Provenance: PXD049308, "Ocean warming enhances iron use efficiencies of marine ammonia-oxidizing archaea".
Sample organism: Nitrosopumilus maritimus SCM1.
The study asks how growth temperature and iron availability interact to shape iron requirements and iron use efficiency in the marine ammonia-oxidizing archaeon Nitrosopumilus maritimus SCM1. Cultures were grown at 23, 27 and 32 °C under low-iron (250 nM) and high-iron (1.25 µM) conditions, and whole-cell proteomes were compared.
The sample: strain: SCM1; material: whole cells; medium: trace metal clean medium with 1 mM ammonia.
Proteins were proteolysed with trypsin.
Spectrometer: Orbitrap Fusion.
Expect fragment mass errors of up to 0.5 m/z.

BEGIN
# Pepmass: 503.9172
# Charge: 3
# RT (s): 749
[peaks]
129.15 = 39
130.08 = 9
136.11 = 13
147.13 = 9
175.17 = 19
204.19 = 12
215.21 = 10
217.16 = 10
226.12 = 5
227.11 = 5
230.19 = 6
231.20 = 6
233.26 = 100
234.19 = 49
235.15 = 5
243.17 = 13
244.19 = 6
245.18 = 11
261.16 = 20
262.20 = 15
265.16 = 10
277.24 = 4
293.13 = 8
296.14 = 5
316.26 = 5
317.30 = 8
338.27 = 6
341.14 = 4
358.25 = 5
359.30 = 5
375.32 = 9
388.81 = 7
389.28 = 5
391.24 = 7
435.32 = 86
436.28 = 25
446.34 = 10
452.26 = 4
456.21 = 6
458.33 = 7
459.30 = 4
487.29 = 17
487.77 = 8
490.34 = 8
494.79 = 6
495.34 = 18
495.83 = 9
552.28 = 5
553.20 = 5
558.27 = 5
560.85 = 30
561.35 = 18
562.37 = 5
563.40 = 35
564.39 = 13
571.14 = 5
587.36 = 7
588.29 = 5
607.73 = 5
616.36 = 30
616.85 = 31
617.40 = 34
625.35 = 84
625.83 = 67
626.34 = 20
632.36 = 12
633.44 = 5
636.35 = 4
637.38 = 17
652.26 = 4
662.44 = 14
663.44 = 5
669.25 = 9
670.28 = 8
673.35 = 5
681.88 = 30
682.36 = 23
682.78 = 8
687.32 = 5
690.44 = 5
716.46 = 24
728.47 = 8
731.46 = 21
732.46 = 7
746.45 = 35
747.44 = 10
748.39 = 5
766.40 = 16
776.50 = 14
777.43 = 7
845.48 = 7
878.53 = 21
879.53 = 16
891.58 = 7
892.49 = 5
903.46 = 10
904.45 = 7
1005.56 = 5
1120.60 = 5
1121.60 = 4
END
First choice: FLEDNDNVKPYR
Assignment confidence: very strong
PTMs: none; Chemical formula: C67H100N18O22; Calculated monoisotopic mass: 1508.7260 Da; Precursor error: +2.5 ppm; From protein: Glycosyl transferase family 2 (Nmar_0165, A9A1U0); Protein positions: 128-139; Organism: Nitrosopumilus maritimus; Observed mass: 1508.730 Da
Labelled peaks: y1 at 175.17, y2 at 338.27, y3 at 435.32, y4 at 563.40, y5 at 662.44, y6 at 776.50, y6++ at 388.81, y7 at 891.58, y7++ at 446.34, y8 at 1005.56, y9 at 1120.60, y9++ at 560.85, y10++ at 625.35, y11++ at 681.88, b2 at 261.16, b2-H2O at 243.17, b4-H2O at 487.29, a2 at 233.26, Imm-Y at 136.11, y3 M+1 at 436.28, y4 M+1 at 564.39, y5 M+1 at 663.44, y6 M+1 at 777.43, y9 M+1 at 1121.60